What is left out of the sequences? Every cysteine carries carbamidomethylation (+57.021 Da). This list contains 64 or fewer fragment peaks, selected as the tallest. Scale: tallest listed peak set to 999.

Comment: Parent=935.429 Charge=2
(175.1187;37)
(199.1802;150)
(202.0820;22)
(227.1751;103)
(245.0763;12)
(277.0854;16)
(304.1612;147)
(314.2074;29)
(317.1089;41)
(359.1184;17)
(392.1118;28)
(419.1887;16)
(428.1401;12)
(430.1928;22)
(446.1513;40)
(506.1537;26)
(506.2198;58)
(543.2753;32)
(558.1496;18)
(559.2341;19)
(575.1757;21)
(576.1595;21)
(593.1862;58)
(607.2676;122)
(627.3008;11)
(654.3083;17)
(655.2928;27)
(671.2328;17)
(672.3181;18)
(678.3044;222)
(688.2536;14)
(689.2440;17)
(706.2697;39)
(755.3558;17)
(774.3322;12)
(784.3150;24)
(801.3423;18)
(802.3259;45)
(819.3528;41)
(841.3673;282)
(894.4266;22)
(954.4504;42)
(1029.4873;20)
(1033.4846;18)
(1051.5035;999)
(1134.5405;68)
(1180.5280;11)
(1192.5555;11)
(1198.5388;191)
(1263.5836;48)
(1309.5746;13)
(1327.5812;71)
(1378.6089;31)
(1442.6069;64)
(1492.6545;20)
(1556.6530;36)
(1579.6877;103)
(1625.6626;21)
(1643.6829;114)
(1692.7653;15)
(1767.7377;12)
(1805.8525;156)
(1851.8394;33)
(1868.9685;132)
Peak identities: nothing assigned
Top hit: no reliable match

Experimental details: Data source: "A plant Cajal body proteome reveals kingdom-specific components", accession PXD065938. The sample is from Nicotiana benthamiana. Recorded for this sample: material: leaf nuclear fractions and isolated Cajal bodies; extract: fluorescence-activated sorted nuclei and particles, crosslink reversed; method: label-free, Orbitrap Exploris 480, top20 HCD; pooled peak list. Peptides were produced with trypsin as the protease. Charge deconvolution was applied to those fragments whose charge was readable.